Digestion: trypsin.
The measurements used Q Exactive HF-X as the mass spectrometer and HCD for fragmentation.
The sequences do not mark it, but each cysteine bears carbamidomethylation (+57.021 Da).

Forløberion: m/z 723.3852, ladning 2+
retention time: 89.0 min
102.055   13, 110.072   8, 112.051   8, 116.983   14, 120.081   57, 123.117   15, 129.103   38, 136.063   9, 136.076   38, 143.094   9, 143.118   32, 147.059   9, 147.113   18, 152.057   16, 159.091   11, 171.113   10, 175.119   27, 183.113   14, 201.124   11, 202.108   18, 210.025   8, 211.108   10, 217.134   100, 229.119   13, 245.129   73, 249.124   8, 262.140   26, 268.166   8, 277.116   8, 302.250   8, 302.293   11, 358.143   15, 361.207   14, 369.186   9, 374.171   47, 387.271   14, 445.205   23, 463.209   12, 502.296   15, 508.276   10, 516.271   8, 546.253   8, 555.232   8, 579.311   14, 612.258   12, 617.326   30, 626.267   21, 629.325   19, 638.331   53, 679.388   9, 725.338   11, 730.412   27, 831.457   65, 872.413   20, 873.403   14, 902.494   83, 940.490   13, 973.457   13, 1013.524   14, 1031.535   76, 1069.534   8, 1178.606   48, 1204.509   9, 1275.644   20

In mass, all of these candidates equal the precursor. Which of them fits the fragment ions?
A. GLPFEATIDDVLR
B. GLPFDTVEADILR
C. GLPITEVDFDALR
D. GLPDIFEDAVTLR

GLPFEATIDDVLR, choice A.

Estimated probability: 0.99
Peak identities: 102.055 -> imm. E; 120.081 -> imm. F; 143.118 -> a2; 171.113 -> b2; 175.119 -> y1; 201.124 -> int(ID-28); 217.134 -> int(PF-28); 229.119 -> int(ID); 245.129 -> int(PF); 249.124 -> int(FE-28); 268.166 -> b3; 277.116 -> int(FE); 374.171 -> int(PFE); 387.271 -> y3; 445.205 -> int(PFEA); 502.296 -> y4; 516.271 -> y9^2; 546.253 -> int(PFEAT); 617.326 -> y5; 629.325 -> y11-18^2; 638.331 -> y11^2; 730.412 -> y6; 831.457 -> y7; 902.494 -> y8; 1013.524 -> y9-18; 1031.535 -> y9; 1178.606 -> y10; 1275.644 -> y11